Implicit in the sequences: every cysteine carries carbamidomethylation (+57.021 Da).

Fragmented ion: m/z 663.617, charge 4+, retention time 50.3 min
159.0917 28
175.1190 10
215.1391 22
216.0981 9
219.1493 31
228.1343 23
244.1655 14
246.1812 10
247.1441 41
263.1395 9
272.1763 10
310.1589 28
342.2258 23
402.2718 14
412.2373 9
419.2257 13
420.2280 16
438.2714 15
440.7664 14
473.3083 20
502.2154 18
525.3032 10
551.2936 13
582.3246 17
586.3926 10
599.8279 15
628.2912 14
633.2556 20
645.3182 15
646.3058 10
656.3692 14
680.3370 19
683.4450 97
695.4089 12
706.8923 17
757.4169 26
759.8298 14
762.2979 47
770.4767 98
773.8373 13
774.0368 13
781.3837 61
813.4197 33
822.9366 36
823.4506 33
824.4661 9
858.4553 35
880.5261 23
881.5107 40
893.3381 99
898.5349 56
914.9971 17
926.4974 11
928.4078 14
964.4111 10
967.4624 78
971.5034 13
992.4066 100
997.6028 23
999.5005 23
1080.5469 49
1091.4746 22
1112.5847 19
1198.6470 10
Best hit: NKEPLIQIAMTTLGSKIVNKCHR
Chance of being right: 0.99
Lower-ranked matches: nothing close
Modifications: only the fixed ones; Calculated monoisotopic mass: 2650.4411 Da; Bonds covered: 12 of 22; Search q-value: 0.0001; Order not shown by the fragments: N1-L5, G14-K16, V18-H22
Peak identities:
175.1190: y1
412.2373: b7++
582.3246: b5
599.8279: y10++
656.3692: y11++
695.4089: b6
706.8923: y12++
757.4169: y13++
813.4197: y6
822.9366: y14++
858.4553: y15++
914.9971: y16++
926.4974: y7
1198.6470: y10
Further peaks fit a co-eluting peptide: FVIWTESAFAR [z=2] - b2 247.1441, y5 551.2936, y6 680.3370, y7 781.3837, y8 967.4624, y9 1080.5469

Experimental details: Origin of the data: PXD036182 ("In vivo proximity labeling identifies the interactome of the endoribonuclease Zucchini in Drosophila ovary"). Organism(s): Drosophila melanogaster. Sample details: material: ovary; genotype: transgenic Zucchini-TurboID; treatment: bait: Zucchini-TurboID; extract: streptavidin-enriched biotinylated peptides. Protease used: trypsin. Note that the data were acquired on Orbitrap Eclipse with HCD fragmentation.